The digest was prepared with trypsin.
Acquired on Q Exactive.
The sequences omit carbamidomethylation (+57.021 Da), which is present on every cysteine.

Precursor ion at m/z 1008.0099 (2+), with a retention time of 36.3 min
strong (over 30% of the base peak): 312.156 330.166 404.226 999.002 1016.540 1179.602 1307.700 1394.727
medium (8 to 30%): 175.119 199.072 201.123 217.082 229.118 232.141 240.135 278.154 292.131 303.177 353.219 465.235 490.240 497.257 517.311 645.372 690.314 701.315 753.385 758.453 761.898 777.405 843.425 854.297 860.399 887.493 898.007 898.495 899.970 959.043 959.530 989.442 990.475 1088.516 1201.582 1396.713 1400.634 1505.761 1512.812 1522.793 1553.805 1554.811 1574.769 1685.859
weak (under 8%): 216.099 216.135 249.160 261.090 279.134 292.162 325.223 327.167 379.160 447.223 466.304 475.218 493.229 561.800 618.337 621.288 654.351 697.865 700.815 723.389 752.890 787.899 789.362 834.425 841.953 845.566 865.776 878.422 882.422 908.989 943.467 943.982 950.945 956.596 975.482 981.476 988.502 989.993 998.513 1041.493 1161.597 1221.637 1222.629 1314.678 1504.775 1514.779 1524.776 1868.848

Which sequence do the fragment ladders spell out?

Converting the precursor at m/z 1008.0099 (2+) to neutral mass gives 2014.005 Da.

y ions, from the C-terminus, starting at water plus a proton (19.018):
y1 175.119: +156.101 = R
y2 232.141: +57.022 = G
y3 303.177: +71.036 = A
y4 404.226: +101.049 = T
y5 517.311: +113.085 = L/I
y6 645.372: +128.061 = Q
y7 758.453: +113.081 = L/I
y8 887.493: +129.040 = E
y9 1016.540: +129.047 = E
y10 1179.602: +163.062 = Y
y11 1307.700: +128.098 = K
y12 1394.727: +87.027 = S
y13 1522.793: +128.066 = Q
y14 1685.859: +163.066 = Y
How far from the last y ion to MH+? 329.15 = an open gap

b series, read from the N-terminus, starting from a proton (1.007):
b2 217.082: +216.075 = a gap, perhaps D + T, or E + S
b3 330.166: +113.084 = L/I
b4 493.229: +163.063 = Y
b5 621.288: +128.059 = Q

Putting the steps together: <216.075>LYQSKYEELQLTAGR. This is not a full sequence. Mass does not tell L from I, so L stands for either.

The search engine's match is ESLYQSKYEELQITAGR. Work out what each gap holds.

ES weighs 216.075, for the gap of 216.075.
Whole peptide: calculated 2014.001 Da, measured 2014.005.

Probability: 0.99
Ions assigned:
m/z 175.119: y1
m/z 199.072: b2-H2O
m/z 201.123: int(SL)
m/z 216.099: int(QS)
m/z 216.135: int(SK)
m/z 217.082: b2
m/z 232.141: y2
m/z 292.131: int(YQ)
m/z 303.177: y3
m/z 312.156: b3-H2O
m/z 330.166: b3
m/z 379.160: int(YQS)
m/z 404.226: y4
m/z 465.235: a4
m/z 475.218: b4-H2O
m/z 493.229: b4
m/z 517.311: y5
m/z 621.288: b5
m/z 645.372: y6
m/z 654.351: y11++
m/z 690.314: b6-H2O
m/z 697.865: y12++
m/z 752.890: y13-H2O++
m/z 753.385: y13-NH3++
m/z 758.453: y7
m/z 761.898: y13++
m/z 834.425: y14-H2O++
m/z 843.425: y14++
m/z 887.493: y8
m/z 899.970: y15++
m/z 981.476: b8-H2O
m/z 999.002: prec-H2O++
m/z 1016.540: y9
m/z 1161.597: y10-H2O
m/z 1179.602: y10
m/z 1307.700: y11
m/z 1394.727: y12
m/z 1504.775: y13-H2O
m/z 1505.761: y13-NH3
m/z 1522.793: y13
m/z 1685.859: y14